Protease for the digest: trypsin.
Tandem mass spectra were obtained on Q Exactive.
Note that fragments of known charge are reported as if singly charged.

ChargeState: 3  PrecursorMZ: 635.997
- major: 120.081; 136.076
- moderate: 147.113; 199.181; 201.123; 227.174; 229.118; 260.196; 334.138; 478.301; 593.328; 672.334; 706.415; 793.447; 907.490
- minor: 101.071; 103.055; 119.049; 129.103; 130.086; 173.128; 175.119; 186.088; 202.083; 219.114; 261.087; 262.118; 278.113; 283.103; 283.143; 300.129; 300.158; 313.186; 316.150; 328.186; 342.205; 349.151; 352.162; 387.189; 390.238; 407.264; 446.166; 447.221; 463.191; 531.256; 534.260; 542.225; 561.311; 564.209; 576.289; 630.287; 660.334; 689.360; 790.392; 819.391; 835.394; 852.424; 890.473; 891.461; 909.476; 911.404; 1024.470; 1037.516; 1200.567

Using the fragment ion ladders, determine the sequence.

The precursor ion (m/z 635.997, charge 3+) has a neutral mass of 1904.969 Da.

The y ladder begins at 19.018 (water plus a proton) and is read from the C-terminus:
y1 147.113: +128.095 = K
y2 260.196: +113.083 = L/I
y3 407.264: +147.068 = F
y4 478.301: +71.037 = A
y5 593.328: +115.027 = D
y6 706.415: +113.087 = L/I
y7 793.447: +87.032 = S
y8 907.490: +114.043 = N
Gap from the last y ion to MH+: 998.49 = an unresolved gap

b series, read from the N-terminus, starting from a proton (1.007):
b2 227.174: +226.167 = perhaps L/I + L/I
b3 390.238: +163.064 = Y
b 689.360: +299.122 = an unresolved gap
b 852.424: +163.064 = Y
b 1200.567: +348.143 = an unresolved gap

Joining the ladders at b 852.424 and y 907.490: 147.07 = F

Together the steps give [226.167 Da]Y[299.122 Da]YFNSLDAFLK, with each open stretch written as its mass. I and L are not distinguished.

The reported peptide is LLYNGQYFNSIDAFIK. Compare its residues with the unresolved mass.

226.167 = LL (calculated 226.168)
299.122 = NGQ (calculated 299.123)
Total: 1904.967 Da calculated, 1904.969 Da from the precursor.

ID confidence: 99%
Fragment annotation: imm Q (101.07); imm F (120.08); y1-H2O+ (129.10); y1-NH3+ (130.09); imm Y (136.08); y1+ (147.11); SI-CO internal (173.13); GQ internal (186.09); a2+ (199.18); SI internal (201.12); NS internal (202.08); AF internal (219.11); b2+ (227.17); ID internal (229.12); y2+ (260.20); FN internal (262.12); YN internal (278.11); NGQ internal (300.13); SID internal (316.15); DAF internal (334.14); GQY internal (349.15); SIDA internal (387.19); b3+ (390.24); y3+ (407.26); IDAF internal (447.22); YNGQ internal (463.19); y4+ (478.30); y5+ (593.33); b6-NH3+ (672.33); b6+ (689.36); y6+ (706.42); y7+ (793.45); b7-NH3+ (835.39); b7+ (852.42); y8+ (907.49); b10+ (1200.57)